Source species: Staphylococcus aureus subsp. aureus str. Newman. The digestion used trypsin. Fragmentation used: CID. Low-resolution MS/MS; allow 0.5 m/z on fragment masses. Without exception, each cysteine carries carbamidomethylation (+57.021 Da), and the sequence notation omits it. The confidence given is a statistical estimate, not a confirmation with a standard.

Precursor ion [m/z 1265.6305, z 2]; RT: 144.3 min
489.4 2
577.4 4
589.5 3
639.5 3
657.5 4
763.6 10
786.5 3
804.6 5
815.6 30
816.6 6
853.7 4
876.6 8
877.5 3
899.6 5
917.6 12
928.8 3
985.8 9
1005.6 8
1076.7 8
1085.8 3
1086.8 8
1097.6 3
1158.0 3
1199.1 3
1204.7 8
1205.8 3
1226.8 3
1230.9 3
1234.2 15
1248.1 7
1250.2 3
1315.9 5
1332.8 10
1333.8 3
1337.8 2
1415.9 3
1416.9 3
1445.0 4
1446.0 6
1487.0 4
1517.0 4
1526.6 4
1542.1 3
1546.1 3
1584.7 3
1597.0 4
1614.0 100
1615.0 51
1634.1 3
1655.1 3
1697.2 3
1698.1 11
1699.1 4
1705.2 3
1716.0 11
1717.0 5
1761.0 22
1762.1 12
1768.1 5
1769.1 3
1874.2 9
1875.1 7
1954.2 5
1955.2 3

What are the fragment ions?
{"577.4": "y5", "763.6": "y6", "876.6": "y7", "1005.6": "y8", "1076.7": "y9", "1204.7": "y10", "1332.8": "y11", "1446.0": "y12", "1517.0": "y13", "1614.0": "y14", "1761.0": "y15", "1874.2": "y16", "657.5": "b6", "917.6": "b8", "1085.8": "b10", "1655.1": "b15", "1768.1": "b16", "1954.2": "b17", "1315.9": "y11-NH3", "1597.0": "y14-NH3", "639.5": "b6-H2O", "899.6": "b8-H2O", "877.5": "y7 isotope", "1205.8": "y10 isotope", "1333.8": "y11 isotope", "1615.0": "y14 isotope", "1762.1": "y15 isotope", "1769.1": "b16 isotope", "1875.1": "y16 isotope", "1955.2": "b17 isotope"}

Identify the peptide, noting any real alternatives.
IDSVEILM[Oxidation]PALQQAELWEESGR
Match confidence: very high

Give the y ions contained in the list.
y5, y6, y7, y8, y9, y10, y11, y12, y13, y14, y15 and y16.

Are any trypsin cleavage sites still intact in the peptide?
No.

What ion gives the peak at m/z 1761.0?
Peak m/z 1761.0 -> y15: the last 15 residues (MPALQQAELWEESGR), charge 1+.

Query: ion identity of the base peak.
Ion y14 is the peak at m/z 1614.0: the last 14 residues (PALQQAELWEESGR), charge 1+.